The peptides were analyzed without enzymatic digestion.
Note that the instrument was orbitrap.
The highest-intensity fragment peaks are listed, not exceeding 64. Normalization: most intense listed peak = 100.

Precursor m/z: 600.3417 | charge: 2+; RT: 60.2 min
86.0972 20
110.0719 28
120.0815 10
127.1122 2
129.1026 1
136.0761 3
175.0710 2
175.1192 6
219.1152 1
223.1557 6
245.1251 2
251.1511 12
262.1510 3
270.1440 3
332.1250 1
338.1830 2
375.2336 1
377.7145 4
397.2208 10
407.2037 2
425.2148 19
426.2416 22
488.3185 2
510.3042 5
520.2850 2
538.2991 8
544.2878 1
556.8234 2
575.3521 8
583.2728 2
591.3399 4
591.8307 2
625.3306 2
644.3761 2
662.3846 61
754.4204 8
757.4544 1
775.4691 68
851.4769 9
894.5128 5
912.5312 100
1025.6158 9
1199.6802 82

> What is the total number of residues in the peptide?
11 residues long.

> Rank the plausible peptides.
#1 SSIHLSSLISR: 99%

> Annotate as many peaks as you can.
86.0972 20 immonium L/I
110.0719 28 immonium H
120.0815 10 ?
127.1122 2 ?
129.1026 1 ?
136.0761 3 ?
175.0710 2 b2
175.1192 6 y1
219.1152 1 ?
223.1557 6 internal-IH-CO
245.1251 2 y2-NH3
251.1511 12 internal-IH
262.1510 3 y2
270.1440 3 b3-H2O
332.1250 1 ?
338.1830 2 internal-SIH
375.2336 1 y3
377.7145 4 ?
397.2208 10 a4
407.2037 2 b4-H2O
425.2148 19 b4
426.2416 22 ?
488.3185 2 y4
510.3042 5 a5
520.2850 2 b5-H2O
538.2991 8 b5
544.2878 1 ?
556.8234 2 y10^2
575.3521 8 y5
583.2728 2 ?
591.3399 4 parent-H2O^2
591.8307 2 parent-NH3^2
625.3306 2 b6
644.3761 2 y6-H2O
662.3846 61 y6
754.4204 8 ?
757.4544 1 y7-H2O
775.4691 68 y7
851.4769 9 ?
894.5128 5 y8-H2O
912.5312 100 y8
1025.6158 9 y9
1199.6802 82 parent

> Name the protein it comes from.
Cysteine-rich protein 2-binding protein (KAT14, Q9H8E8), residues 3 to 13.